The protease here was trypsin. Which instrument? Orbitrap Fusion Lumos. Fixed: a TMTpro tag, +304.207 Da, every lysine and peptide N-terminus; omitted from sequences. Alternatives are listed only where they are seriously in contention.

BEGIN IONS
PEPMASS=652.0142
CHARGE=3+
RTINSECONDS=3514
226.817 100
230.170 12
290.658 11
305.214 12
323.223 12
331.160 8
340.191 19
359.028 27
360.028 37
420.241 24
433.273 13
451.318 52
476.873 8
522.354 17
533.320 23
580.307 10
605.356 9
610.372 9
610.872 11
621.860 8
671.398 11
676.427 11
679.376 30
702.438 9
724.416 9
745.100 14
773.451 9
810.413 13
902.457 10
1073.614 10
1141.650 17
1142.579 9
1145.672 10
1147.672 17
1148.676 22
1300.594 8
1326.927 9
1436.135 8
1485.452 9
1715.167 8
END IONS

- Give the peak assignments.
  451.32 is y1 | 522.35 is y2 | 724.42 is y4 | 433.27 is b1 | 580.31 is b2 | 679.38 is b3 | 810.41 is b4 | 305.21 is whole tag

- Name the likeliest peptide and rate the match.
  QM(+15.99)VMIGYSDSAK (prob. 99%)

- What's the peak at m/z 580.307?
  The ion b2 gives the peak at m/z 580.307; it corresponds to the first 2 residues (QM), charge 1+.

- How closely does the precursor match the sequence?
  Theoretical m/z 652.0138; mass error +0.6 ppm.

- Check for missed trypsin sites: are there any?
  Missed sites: 0.

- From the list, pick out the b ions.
  b1, b2, b3 and b4.